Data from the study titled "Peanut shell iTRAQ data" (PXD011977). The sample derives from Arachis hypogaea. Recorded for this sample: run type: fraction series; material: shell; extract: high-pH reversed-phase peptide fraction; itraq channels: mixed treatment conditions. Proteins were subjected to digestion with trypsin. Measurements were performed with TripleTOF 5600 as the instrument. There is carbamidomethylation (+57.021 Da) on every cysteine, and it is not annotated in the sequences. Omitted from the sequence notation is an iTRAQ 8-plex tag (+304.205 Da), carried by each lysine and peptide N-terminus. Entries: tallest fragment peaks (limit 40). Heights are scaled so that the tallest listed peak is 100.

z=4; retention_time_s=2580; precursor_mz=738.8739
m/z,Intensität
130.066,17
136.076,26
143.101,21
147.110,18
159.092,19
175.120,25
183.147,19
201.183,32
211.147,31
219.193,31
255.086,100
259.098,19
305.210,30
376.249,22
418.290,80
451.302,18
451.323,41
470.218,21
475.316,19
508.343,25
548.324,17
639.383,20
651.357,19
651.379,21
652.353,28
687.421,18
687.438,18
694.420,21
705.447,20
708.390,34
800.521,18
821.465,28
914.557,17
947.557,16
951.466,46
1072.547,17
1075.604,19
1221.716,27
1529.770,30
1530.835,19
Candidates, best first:
#1 ASTSWNVAPSNWQFGQTFMGK, probability 0.90
Formula: C120[13C]14H198N34[15N]2O37S
Mass error: -6.3 ppm
Matched intensity: 18%
Bonds covered: 6 of 20
From protein: Expansin (Ahy_B02g060721, A0A445AJB7)
Organism: Arachis hypogaea
Measured neutral mass: 2951.466 Da
Order taken from the database: S2-S4, W5-N6, V7-F18
Peak assignments:
m/z 451.323: y1
m/z 508.343: y2
m/z 639.383: y3
m/z 376.249: b1
m/z 651.357: b4
m/z 951.466: b6
m/z 159.092: imm. W